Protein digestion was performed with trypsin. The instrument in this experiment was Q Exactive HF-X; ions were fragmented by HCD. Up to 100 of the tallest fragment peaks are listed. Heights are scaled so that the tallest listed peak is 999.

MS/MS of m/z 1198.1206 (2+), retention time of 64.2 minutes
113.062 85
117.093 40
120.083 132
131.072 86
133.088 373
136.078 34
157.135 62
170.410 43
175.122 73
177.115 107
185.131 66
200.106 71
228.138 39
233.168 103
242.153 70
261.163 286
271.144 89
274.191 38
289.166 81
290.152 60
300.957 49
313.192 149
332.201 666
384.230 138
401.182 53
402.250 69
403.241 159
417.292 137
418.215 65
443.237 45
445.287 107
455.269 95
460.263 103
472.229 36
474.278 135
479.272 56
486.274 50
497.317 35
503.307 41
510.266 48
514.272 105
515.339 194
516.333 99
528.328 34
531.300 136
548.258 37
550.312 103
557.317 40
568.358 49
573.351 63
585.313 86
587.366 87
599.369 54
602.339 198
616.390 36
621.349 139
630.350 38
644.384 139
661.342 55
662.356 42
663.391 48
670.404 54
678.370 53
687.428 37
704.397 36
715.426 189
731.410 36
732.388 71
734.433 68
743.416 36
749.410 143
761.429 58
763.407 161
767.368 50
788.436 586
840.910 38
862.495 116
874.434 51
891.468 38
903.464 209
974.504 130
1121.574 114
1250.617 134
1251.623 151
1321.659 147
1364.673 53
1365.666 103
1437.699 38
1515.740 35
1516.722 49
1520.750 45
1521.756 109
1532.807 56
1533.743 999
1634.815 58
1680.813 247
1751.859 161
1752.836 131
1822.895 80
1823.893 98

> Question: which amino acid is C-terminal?
The residue is arginine (R).

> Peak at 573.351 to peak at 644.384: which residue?
The gap equals 71.033 and corresponds to alanine (A), which has a residue mass of 71.037.

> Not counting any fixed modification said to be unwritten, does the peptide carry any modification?
Yes. Reportable: deamidation on N15.

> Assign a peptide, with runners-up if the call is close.
FLAIQAAFPDAEFAN[Deamidated]GTDLLNR (confidence 99%)

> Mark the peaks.
Imm-F 120.083
LA-CO internal 157.135
y1 175.122
LA internal 185.131
QA internal 200.106
LN internal 228.138
a2 233.168
IQ internal 242.153
b2 261.163
QAA internal 271.144
y2 289.166
AAF internal 290.152
AIQ internal 313.192
b3 332.201
AIQA internal 384.230
y3 402.250
a4 417.292
QAAF internal 418.215
b4 445.287
y4 515.339
b5 573.351
a6 616.390
b6 644.384
a7 687.428
b7 715.426
y6 731.410
y14^2 767.368
y7 788.436
y15^2 840.910
b8 862.495
y8 903.464
y9 974.504
y10 1121.574
y11 1250.617
y11 13C 1251.623
y12 1321.659
y14-H2O 1515.740
y14-NH3 1516.722
y14 1533.743
y15 1680.813
y16 1751.859
y17 1822.895
y17 13C 1823.893